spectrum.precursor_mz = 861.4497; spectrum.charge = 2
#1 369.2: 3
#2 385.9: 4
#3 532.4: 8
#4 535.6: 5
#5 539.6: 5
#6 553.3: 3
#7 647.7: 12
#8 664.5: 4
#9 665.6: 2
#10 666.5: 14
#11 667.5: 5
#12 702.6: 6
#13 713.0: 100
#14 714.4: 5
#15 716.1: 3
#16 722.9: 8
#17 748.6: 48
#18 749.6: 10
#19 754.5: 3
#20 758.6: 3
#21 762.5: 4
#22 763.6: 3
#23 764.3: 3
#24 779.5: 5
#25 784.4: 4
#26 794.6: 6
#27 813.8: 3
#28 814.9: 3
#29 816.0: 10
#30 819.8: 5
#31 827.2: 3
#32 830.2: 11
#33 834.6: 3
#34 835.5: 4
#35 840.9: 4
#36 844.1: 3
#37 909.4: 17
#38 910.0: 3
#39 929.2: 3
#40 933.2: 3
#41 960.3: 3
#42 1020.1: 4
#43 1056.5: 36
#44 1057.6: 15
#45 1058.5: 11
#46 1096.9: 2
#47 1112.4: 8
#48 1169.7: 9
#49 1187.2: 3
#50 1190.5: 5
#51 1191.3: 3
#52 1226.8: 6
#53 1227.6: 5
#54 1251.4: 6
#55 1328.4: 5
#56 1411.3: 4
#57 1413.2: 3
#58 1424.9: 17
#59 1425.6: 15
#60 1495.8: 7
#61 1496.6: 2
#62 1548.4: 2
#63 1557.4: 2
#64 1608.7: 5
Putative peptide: IIAPTGIFFDDDIER
Match probability: 90%
Elemental formula: C79H120N18O25; Intensity explained: 60%; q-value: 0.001; Protein match: ATP synthase epsilon chain (atpC_2, A0A1F2PFL9); Species: Acetobacterium wieringae; Observed mass: 1720.885 Da
Explained peaks:
- y4, 532.4
- y5, 647.7
- y6, 762.5
- y7, 909.4
- y8, 1056.5
- y9, 1169.7
- y10, 1226.8
- y11(2+), 664.5
- y12, 1424.9
- y12(2+), 713.0
- y13, 1495.8
- y13(2+), 748.6
- b6, 553.3
- b7, 666.5
- b8, 813.8
- b6-H2O, 535.6
- b7 iso1, 667.5
- y8 iso1, 1057.6
- y10 iso1, 1227.6

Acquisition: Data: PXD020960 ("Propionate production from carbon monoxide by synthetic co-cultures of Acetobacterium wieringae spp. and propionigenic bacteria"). The study's record names Acetobacterium wieringae and Anaerotignum neopropionicum DSM 3847. Experimental condition: strain: Acetobacterium wieringae strain JM + Anaerotignum neopropionicum DSM 3847; material: cell pellet; treatment: carbon monoxide with 20 mM acetate; medium: basal medium with 1 mM formate, 0.1 g/L yeast extract, 20 mM acetate, CO/N2/CO2 (50:30:20) headspace; time: day 15; extract: SDS lysate, in-gel trypsin digest; fraction: gel slice 4. Digestion of the proteins employed trypsin. Acquisition: CID on LTQ Orbitrap. Low-resolution MS/MS; allow 0.5 m/z on fragment masses.